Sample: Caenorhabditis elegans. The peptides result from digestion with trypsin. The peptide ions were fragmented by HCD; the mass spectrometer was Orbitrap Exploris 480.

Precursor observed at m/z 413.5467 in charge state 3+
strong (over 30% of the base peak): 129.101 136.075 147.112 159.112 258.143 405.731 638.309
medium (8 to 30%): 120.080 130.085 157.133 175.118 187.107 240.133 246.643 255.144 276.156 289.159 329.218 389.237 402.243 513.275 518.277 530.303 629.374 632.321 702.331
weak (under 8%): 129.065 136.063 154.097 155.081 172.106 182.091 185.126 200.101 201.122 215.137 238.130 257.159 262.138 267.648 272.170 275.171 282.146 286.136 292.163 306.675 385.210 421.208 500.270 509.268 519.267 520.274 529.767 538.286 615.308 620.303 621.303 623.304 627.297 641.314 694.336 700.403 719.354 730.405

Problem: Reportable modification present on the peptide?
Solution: No.

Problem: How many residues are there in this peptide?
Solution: A total of 10 residues.

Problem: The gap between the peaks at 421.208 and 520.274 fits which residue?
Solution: For a gap of 99.066, the match is valine (V), with residue mass 99.068.

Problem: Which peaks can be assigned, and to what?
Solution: y1 +K 147.112; y2 +E 276.156; y3 +I 389.237; y4 +E 518.277; y5 +N 632.321; y6 +S 719.354; y9^2 +KEV 538.286; b2 +YK 292.163; b3 +E 421.208; b4 +V 520.274; y1-H2O 129.101; y1-NH3 130.085; y2-H2O 258.143; y4-H2O 500.270; y6-NH3 702.331; y9-NH3^2 529.767; immonium Y 136.075

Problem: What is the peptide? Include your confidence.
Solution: YKEVSNEIEK, 0.99

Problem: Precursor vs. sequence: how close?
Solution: m/z (calc) = 413.5470; error = -0.6 ppm.

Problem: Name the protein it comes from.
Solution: Laminin subunit alpha lam-3 (lam-3, G5ECE3), residues 1925 to 1934.

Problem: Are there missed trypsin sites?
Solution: The missed-cleavage count is 1, with no cut after K2.

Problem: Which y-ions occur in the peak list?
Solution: y1, y2, y3, y4, y5, y6 and y9.